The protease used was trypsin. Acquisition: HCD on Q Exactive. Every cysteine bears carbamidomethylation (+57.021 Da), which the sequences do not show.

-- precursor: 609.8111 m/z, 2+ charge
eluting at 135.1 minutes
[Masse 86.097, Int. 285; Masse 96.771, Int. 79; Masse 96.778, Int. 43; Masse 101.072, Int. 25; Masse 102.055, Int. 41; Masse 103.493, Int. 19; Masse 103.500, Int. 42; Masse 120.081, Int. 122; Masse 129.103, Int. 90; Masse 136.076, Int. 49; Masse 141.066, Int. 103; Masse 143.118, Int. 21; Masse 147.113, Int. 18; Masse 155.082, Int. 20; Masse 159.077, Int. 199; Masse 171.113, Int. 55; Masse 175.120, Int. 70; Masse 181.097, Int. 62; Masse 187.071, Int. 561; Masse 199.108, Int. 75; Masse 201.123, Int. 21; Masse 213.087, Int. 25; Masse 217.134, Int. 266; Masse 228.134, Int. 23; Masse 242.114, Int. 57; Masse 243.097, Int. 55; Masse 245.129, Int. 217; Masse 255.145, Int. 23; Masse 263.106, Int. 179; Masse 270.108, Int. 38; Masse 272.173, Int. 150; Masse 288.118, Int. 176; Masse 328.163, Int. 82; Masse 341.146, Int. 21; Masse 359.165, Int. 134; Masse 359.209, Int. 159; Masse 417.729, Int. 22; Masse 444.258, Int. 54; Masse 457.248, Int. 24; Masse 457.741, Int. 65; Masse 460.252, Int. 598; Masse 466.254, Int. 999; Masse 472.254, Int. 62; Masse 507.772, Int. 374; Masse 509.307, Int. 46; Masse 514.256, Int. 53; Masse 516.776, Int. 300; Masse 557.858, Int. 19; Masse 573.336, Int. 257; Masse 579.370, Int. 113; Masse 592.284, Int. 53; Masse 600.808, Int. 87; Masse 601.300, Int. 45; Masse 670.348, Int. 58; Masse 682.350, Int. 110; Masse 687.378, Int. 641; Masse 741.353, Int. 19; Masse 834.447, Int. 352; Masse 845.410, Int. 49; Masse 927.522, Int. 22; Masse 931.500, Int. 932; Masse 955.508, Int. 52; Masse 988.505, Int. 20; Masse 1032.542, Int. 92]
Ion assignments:
175.120 → y1 +R
272.173 → y2 +P
359.209 → y3 +S
460.252 → y4 +T
573.336 → y5 +I
687.378 → y6 +N
834.447 → y7 +F
417.729 → y7(2+)
931.500 → y8 +P
466.254 → y8(2+)
1032.542 → y9 +T
516.776 → y9(2+)
187.071 → b2 +GE
288.118 → b3 +T
255.145 → y2-NH3
670.348 → y6-NH3
457.248 → y8-H2O(2+)
457.741 → y8-NH3(2+)
507.772 → y9-H2O(2+)
270.108 → b3-H2O
741.353 → b7-H2O
159.077 → a2
600.808 → precursor-H2O(2+)
601.300 → precursor-NH3(2+)
171.113 → int. TP-CO
181.097 → int. TP-H2O
199.108 → int. TP
217.134 → int. PF-CO
228.134 → int. NI
245.129 → int. PF
472.254 → int. PFNI
86.097 → imm L/I
102.055 → imm E
120.081 → imm F
Candidate: GETPFNITSPR
Estimated confidence: very strong, 99%
Modified residues: none
Formula: C53H83N15O18
Mass error: +2.9 ppm
Explained intensity: 82%
Cleavages seen: 9 of 10
Precursor neutral mass: 1217.608 Da
Specificity: one end was not made by the enzyme